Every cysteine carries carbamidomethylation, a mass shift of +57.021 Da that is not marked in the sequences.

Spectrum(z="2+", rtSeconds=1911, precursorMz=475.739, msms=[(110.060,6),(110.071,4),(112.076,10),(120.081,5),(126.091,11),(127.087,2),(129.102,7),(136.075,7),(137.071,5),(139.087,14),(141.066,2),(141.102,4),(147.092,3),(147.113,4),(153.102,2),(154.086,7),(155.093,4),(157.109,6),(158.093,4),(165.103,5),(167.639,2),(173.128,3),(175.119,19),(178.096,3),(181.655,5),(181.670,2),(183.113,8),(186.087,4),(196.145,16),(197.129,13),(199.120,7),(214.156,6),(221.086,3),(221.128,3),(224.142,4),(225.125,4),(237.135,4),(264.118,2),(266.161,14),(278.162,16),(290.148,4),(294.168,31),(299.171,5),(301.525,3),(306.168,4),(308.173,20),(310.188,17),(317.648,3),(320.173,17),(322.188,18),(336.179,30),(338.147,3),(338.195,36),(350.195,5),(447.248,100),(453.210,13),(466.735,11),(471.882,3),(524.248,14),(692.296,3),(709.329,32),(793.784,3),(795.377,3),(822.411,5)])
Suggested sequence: QLGQAYDR 99%
Modified residues: none | Monoisotopic mass: 949.4617 Da | Share of listed intensity explained: 22% | Backbone bonds with an ion: 7 of 7 | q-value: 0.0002 | Observed mass: 949.463 Da | Residues the ladder does not order: none
Ions assigned:
ion	m/z
Y immonium	136.075
y1-H2O	157.109
y1-NH3	158.093
y1	175.119
a2	214.156
b2-H2O	224.142
b2-NH3	225.125
y2	290.148
b3	299.171
y5-H2O 2+	317.648
y3	453.210
prec-H2O 2+	466.735
y4	524.248
y6-NH3	692.296
y6	709.329
y7	822.411

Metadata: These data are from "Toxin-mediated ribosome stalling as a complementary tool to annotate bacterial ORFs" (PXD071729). Organism of origin: Mycobacterium tuberculosis H37Rv. Proteolysis: trypsin. The data come from Orbitrap Eclipse.